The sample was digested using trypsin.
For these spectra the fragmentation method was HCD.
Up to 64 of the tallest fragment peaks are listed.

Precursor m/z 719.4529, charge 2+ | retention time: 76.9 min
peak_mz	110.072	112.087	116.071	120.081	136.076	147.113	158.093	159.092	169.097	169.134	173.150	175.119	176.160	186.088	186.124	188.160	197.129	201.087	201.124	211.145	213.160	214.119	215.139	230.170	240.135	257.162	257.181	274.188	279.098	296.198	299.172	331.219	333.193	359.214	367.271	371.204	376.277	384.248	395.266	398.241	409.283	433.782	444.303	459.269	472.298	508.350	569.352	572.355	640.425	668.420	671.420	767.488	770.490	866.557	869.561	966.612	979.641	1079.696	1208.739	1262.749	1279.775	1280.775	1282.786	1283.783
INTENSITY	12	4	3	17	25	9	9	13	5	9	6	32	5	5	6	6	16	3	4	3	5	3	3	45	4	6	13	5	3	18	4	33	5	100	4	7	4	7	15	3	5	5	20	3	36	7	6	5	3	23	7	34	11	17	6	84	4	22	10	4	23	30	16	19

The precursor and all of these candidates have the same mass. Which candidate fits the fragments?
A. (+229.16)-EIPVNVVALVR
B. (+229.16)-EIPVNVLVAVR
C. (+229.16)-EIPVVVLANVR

Pick C, (+229.16)-EIPVVVLANVR.

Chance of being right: 99%
Explained peaks: R-NH3 immonium (112.09) | y1-NH3+ (158.09) | int PV-CO (169.13) | y1+ (175.12) | int AN (186.09) | int NV-CO (186.12) | int PV (197.13) | int IP (211.15) | int VL (213.16) | int NV (214.12) | intact tag (230.17) | y2-NH3+ (257.16) | y2+ (274.19) | int PVV (296.20) | int LAN (299.17) | a1+ (331.22) | b1+ (359.21) | y3-NH3+ (371.20) | int PVVV (395.27) | int VLAN (398.24) | int IPVV (409.28) | a2+ (444.30) | y4+ (459.27) | b2+ (472.30) | int PVVVL (508.35) | b3+ (569.35) | y5+ (572.36) | a4+ (640.43) | b4+ (668.42) | y6+ (671.42) | b5+ (767.49) | y7+ (770.49) | b6+ (866.56) | y8+ (869.56) | y9+ (966.61) | b7+ (979.64) | y10+ (1079.70)